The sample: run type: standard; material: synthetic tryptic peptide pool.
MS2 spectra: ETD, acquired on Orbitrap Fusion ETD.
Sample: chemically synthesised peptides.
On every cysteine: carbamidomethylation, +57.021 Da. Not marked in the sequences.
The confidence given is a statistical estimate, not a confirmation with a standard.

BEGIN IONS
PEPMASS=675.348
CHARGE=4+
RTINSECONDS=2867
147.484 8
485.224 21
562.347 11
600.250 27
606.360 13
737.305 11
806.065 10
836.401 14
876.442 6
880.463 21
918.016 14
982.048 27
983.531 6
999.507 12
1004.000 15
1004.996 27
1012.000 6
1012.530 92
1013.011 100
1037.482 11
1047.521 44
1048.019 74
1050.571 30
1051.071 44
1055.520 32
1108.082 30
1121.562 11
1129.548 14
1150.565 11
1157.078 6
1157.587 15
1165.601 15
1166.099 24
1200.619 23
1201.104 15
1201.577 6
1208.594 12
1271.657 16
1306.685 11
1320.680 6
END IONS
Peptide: GLISAFTIAHELGHTLGVQHDDNPR
Reliability: high, 90%
Calculated monoisotopic mass: 2697.3623 Da
Intensity explained: 46%
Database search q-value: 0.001
Precursor neutral mass: 2697.363 Da
Labelled peaks: 1037.482: y9, 1150.565: y10, 485.224: z4, 600.250: z5, 737.305: z6, 836.401: z15^2+, 1047.521: z19^2+, 606.360: c6, 918.016: c18^2+, 982.048: c19^2+, 1050.571: c20^2+, 1108.082: c21^2+, 1165.601: c22^2+, 1048.019: z19^2+ 13C, 1051.071: c20^2+ 13C, 1166.099: c22^2+ 13C